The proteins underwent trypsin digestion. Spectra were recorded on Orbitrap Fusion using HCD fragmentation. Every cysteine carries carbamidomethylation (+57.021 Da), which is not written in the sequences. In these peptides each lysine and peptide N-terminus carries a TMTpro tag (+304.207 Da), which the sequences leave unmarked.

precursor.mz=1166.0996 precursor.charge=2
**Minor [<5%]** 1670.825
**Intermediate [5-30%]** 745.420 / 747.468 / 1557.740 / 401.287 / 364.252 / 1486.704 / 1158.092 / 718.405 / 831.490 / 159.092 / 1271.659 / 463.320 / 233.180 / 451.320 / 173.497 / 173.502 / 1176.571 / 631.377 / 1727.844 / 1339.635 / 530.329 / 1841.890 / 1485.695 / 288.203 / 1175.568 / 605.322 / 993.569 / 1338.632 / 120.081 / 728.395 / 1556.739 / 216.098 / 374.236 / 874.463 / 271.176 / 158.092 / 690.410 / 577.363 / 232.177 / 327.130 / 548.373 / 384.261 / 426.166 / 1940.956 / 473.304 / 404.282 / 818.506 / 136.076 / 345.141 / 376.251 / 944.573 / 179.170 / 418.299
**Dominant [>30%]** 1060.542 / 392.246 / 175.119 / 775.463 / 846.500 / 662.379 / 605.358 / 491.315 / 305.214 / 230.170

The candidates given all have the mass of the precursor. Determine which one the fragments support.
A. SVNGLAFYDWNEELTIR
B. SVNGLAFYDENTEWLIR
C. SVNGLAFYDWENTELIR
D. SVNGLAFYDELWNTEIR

Best fit: C

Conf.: very strong
Fragment ions:
y8 1060.542
b1 392.246
y1 175.119
b5 775.463
b6 846.500
b4 662.379
b3 605.358
b2 491.315
whole tag 305.214
y6 745.420
a5 747.468
y3 401.287
a1 364.252
Imm-W 159.092
b9 1271.659
a2 463.320
y9 M+1 1176.571
y5 631.377
y10 M+1 1339.635
y4 530.329
y11 1485.695
y2 288.203
y9 1175.568
b7 993.569
y10 1338.632
Imm-F 120.081
y6-NH3 728.395
y12 1556.739
NT internal 216.098
y7 874.463
y2-NH3 271.176
y1-NH3 158.092
a3 577.363
ENT-H2O internal 327.130
y3-NH3 384.261
FYD internal 426.166
b2-H2O 473.304
a6 818.506
Imm-Y 136.076
ENT internal 345.141